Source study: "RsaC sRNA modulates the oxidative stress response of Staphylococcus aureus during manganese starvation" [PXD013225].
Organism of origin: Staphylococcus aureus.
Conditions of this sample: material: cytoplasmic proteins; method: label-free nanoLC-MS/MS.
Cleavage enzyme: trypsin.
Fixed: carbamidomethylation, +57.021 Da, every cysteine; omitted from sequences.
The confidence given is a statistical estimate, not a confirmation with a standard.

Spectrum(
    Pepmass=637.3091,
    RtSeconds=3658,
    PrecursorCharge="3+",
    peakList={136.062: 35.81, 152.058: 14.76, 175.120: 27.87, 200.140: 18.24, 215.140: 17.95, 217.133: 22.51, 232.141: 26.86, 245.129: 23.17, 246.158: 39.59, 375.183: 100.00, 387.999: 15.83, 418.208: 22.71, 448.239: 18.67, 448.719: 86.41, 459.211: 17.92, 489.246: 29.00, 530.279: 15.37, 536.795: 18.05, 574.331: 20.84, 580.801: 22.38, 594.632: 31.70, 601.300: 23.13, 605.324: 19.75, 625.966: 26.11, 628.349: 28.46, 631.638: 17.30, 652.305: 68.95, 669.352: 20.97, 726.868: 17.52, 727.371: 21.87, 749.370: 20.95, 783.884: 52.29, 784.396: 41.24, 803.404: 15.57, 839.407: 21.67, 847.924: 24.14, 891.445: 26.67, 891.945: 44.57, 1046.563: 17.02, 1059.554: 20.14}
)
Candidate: GASQNDQHRITTPEEAR (99%)
Modifications: none; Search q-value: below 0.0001
Explained peaks:
m/z 175.120: y1
m/z 246.158: y2
m/z 536.795: y9^2
m/z 601.300: y5
m/z 605.324: y10^2
m/z 631.638: parent-NH3^3
m/z 669.352: y11^2
m/z 726.868: y12^2
m/z 727.371: y12^2 M+1
m/z 783.884: y13^2
m/z 803.404: y7
m/z 839.407: y14-NH3^2
m/z 847.924: y14^2
m/z 891.445: y15^2
m/z 891.945: y15^2 M+1